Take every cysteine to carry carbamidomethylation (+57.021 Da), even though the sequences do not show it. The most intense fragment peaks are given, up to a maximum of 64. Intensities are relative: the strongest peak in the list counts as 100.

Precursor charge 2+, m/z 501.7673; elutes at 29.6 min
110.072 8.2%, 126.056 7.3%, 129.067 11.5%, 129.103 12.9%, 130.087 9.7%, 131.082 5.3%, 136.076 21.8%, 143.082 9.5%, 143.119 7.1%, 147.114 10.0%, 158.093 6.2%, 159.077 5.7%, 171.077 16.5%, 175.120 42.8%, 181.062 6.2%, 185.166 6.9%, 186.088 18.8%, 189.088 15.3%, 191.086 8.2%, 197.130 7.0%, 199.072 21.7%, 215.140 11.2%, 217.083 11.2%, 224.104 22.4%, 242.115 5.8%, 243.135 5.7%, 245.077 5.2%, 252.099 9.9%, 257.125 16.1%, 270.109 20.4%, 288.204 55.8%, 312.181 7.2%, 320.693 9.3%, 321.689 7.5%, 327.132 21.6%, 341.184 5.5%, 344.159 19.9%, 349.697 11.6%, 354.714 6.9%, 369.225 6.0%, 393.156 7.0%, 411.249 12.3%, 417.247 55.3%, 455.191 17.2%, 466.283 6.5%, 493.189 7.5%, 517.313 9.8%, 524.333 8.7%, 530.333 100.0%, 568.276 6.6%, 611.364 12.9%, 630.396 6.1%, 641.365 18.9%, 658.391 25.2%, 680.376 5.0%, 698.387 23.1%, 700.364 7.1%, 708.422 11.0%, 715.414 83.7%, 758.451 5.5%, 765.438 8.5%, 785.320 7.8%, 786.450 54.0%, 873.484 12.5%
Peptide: ESAGQLEIR
Chance of being right: 99%
Modifications: none; Calculated mass: 1001.5142 Da; Precursor error: +5.9 ppm; Share of listed intensity explained: 69%; Backbone bonds with an ion: 8 of 8; Observed mass: 1001.520 Da; Order not shown by the fragments: none
Labelled peaks:
y1	175.120
y2	288.204
y3	417.247
y4	530.333
y5	658.391
y6	715.414
y7	786.450
y8	873.484
b2	217.083
y1-17	158.093
y5-17	641.365
y5-18^2+	320.693
y6-17	698.387
y6-17^2+	349.697
b2-18	199.072
b3-18	270.109
b4-18	327.132
b5-18	455.191
b6-18	568.276
a2	189.088
internal-AG	129.067
internal-SA-28	131.082
internal-SA	159.077
internal-GQ	186.088
internal-LE-28	215.140
internal-LE	243.135
internal-AGQ	257.125
internal-SAGQ	344.159

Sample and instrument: Source species: Homo sapiens. Digestion of the proteins employed trypsin. The fragmentation method was HCD.